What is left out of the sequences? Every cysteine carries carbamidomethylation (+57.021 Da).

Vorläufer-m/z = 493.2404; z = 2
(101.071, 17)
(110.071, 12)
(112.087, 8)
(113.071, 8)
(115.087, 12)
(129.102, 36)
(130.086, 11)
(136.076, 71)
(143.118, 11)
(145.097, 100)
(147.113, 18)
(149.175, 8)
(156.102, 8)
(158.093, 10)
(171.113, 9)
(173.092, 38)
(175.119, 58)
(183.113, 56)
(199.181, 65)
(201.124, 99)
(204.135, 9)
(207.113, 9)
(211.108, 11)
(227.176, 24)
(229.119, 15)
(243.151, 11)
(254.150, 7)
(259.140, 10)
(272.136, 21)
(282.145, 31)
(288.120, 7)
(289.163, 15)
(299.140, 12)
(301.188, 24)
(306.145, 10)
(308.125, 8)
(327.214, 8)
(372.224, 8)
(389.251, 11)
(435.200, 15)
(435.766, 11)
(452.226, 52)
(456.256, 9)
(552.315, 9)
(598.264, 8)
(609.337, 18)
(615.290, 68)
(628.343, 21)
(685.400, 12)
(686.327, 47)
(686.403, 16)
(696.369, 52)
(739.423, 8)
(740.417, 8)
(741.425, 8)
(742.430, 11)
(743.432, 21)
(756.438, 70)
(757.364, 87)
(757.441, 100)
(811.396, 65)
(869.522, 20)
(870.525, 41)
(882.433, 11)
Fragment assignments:
112.087,immonium R-NH3
136.076,immonium Y
158.093,y1-NH3+
175.119,y1+
201.124,a2+
211.108,b2-H2O+
229.119,b2+
272.136,y2-NH3+
282.145,b3-H2O+
289.163,y2+
306.145,internal AAY
435.200,y3-NH3+
452.226,y3+
598.264,y4-NH3+
615.290,y4+
686.327,y5+
757.364,y6+
What it could be:
#1 EVAAYYNR	0.99
Modified residues: none
Molecular formula: C44H64N12O14
Monoisotopic mass: 984.4665 Da
Precursor mass error: -0.3 ppm
Share of listed intensity explained: 37%
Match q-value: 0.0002
Organism: Fusobacterium nucleatum
Precursor neutral mass: 984.466 Da
Order not fixed by the main ion series: E1-V2
Likely also present: TADSGYLTR (2+), giving b2+ 173.092, b3+ 288.120, y3+ 389.251, y4+ 552.315, y5+ 609.337, y6+ 696.369, y7+ 811.396, y8+ 882.433

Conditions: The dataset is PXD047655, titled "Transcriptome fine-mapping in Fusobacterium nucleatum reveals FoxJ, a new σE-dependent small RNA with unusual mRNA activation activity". The sample originates from Fusobacterium nucleatum subsp. nucleatum ATCC 23726. Sample details: strain: ATCC 23726; material: cells; genome: NZ_CP028109.1. The protein sample was treated with trypsin for digestion. MS2 spectra: HCD, acquired on Orbitrap Fusion.